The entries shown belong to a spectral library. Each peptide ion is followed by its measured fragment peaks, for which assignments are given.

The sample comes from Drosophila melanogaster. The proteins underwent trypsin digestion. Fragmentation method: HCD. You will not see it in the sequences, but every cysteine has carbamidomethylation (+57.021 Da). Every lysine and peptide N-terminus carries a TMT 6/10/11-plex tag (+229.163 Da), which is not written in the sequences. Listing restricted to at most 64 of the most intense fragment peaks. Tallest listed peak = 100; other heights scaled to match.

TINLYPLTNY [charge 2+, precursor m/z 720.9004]
    (110.0717,3)
    (115.0869,2)
    (119.0496,3)
    (120.0811,13)
    (136.0760,80) = imm Y
    (147.1133,3)
    (159.0769,3)
    (165.0550,4)
    (171.0769,4)
    (175.1195,9)
    (181.0610,3)
    (182.0816,5) = y(1)
    (183.1496,30) = internal PL-CO
    (187.0719,2)
    (188.1035,2) = internal TN-CO
    (197.1290,4) = internal LT-H2O
    (199.0717,3)
    (201.1242,3)
    (211.1445,23) = internal PL
    (215.1395,19) = internal LT
    (216.0657,5)
    (216.0982,15) = internal TN
    (217.0824,2)
    (227.1033,2)
    (228.1351,3) = internal IN
    (229.0826,4)
    (229.1187,2)
    (230.1707,13) = intact tag
    (237.0873,6)
    (243.1343,10)
    (249.0529,3)
    (250.1194,4)
    (262.0715,10)
    (268.1662,3)
    (279.0981,8) = y(2)-NH3
    (282.2183,4)
    (294.1818,13) = internal PLT-H2O
    (296.1247,5) = y(2)
    (303.2239,3) = a(1)
    (312.1925,11) = internal PLT
    (317.2031,6)
    (326.1719,3)
    (331.2187,16) = b(1)
    (334.1405,4)
    (402.2927,2)
    (409.2093,3)
    (416.3085,4) = a(2)
    (427.2193,4)
    (430.2874,3)
    (444.3032,17) = b(2)
    (473.3284,6)
    (504.2803,3) = internal INLY
    (530.3516,10) = a(3)
    (558.3463,95) = b(3)
    (607.3115,3) = y(5)
    (617.3621,3)
    (628.3518,4)
    (643.4355,41) = a(4)
    (671.4307,100) = b(4)
    (789.4700,3)
    (806.4995,24) = a(5)
    (817.4673,3) = b(5)-NH3
    (834.4944,58) = b(5)
    (860.4907,2)
Chance of being right: 99%

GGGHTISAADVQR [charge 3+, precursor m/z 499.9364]
    (110.0716,100) = imm H
    (112.0873,6) = imm R-NH3
    (115.0869,7)
    (116.0709,5)
    (120.0812,5)
    (136.0760,13)
    (143.1182,5)
    (147.1132,4)
    (156.0772,9)
    (158.0928,8) = y(1)-NH3
    (159.0767,9) = internal SA
    (167.0820,5)
    (175.1194,38) = y(1)
    (185.0562,4)
    (187.1449,8)
    (199.1083,5)
    (212.1035,6)
    (228.1349,5) = internal VQ
    (230.0777,8)
    (230.1508,4)
    (230.1705,29) = intact tag
    (239.1148,4) = internal HT
    (249.0525,5)
    (255.6535,49)
    (258.1095,4) = internal AAD
    (268.1411,4)
    (269.1253,4)
    (269.6510,38) = b(4)++
    (286.1516,8) = y(2)-NH3
    (297.1723,29)
    (298.1619,8)
    (301.2083,5)
    (303.1783,4) = y(2)
    (305.6933,7)
    (306.1778,5)
    (311.1698,28) = b(5)-H2O++
    (320.1751,19) = b(5)++
    (344.2135,6) = b(2)
    (345.1413,6) = internal SAAD
    (345.1987,6)
    (353.7144,25)
    (359.2139,4)
    (373.2411,10) = a(3)
    (376.2773,10)
    (387.6953,4)
    (401.2357,49) = b(3)
    (402.2454,19) = y(3)
    (411.2274,6) = b(7)-H2O++
    (508.2616,6)
    (510.3005,12) = a(4)
    (514.3228,4)
    (517.2745,5) = y(4)
    (522.2779,4)
    (529.2748,4)
    (538.2958,14) = b(4)
    (588.3128,7) = y(5)
    (593.3530,4)
    (610.3806,7)
    (630.3675,13)
    (657.3701,7)
    (659.3505,8) = y(6)
    (715.3860,4)
    (746.3811,37) = y(7)
    (859.4651,8) = y(8)
Chance of being right: 99%

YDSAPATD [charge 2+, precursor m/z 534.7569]
    (123.3516,5)
    (134.0450,13) = y(1)
    (141.1023,17) = internal AP-CO
    (146.9478,4)
    (169.0968,23) = internal AP
    (217.0822,19) = y(2)-H2O
    (227.8568,19)
    (230.1703,25) = intact tag
    (235.0932,32) = y(2)
    (270.1453,11) = internal PAT
    (288.1192,14) = y(3)-H2O
    (289.1441,6)
    (365.2377,7) = a(1)
    (383.1979,4)
    (385.1729,9) = y(4)-H2O
    (393.2357,8) = b(1)
    (508.2620,71) = b(2)
    (516.9724,9)
    (567.2981,17) = a(3)
    (577.2826,10) = b(3)-H2O
    (595.2933,77) = b(3)
    (629.3831,6)
    (638.3345,47) = a(4)
    (648.3181,10) = b(4)-H2O
    (666.3311,100) = b(4)
    (666.4025,6)
    (763.3799,13) = b(5)
    (782.3969,5)
    (804.0557,6)
    (806.4253,11) = a(6)
    (834.4197,12) = b(6)
    (1094.1340,5)
Chance of being right: 99%